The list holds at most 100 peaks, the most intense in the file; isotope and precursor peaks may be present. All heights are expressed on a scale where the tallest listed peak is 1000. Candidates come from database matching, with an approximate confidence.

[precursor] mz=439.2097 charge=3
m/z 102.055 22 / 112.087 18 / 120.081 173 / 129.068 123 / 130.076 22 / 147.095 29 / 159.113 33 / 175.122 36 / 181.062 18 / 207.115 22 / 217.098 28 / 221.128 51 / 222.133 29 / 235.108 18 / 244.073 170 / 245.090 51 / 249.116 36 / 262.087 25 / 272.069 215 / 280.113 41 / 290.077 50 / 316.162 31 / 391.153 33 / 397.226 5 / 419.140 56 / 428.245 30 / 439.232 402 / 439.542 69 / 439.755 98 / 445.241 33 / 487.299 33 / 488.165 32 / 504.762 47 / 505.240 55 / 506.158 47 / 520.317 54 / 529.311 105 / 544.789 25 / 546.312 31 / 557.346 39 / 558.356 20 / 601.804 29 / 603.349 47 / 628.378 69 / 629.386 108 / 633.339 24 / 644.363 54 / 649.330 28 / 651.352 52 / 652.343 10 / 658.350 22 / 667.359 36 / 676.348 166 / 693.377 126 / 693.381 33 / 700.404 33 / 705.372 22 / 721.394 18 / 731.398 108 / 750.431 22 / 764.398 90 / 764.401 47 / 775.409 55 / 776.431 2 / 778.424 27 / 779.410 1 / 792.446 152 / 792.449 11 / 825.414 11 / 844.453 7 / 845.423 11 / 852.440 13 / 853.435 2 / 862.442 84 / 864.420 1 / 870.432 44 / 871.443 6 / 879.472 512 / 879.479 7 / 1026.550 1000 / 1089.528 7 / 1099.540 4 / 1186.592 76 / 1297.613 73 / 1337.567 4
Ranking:
1. EC(cam)FSVFTNRR (very high, 99%)
PTMs: carbamidomethylation on C2; Formula: C56H86N18O17S; Mass error: -5.0 ppm; Matched intensity: 51%; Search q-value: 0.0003; Order not fixed by the main ion series: T7-R9
Fragment ions: 102.055 a1, 112.087 R-NH3 immonium, 120.081 F immonium, 175.122 y1, 207.115 internal-FS-CO, 217.098 internal-FS-H2O, 235.108 internal-FS, 262.087 a2, 272.069 b2-H2O, 290.077 b2, 419.140 b3-H2O, 428.245 y3-NH3, 504.762 y8-H2O++, 506.158 b4-H2O, 546.312 y4, 676.348 y5-NH3, 693.381 y5, 775.409 y6-NH3, 792.446 y6, 862.442 y7-NH3, 879.472 y7, 1026.550 y8, 1186.592 y9

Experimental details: Peptides were generated by digestion with trypsin.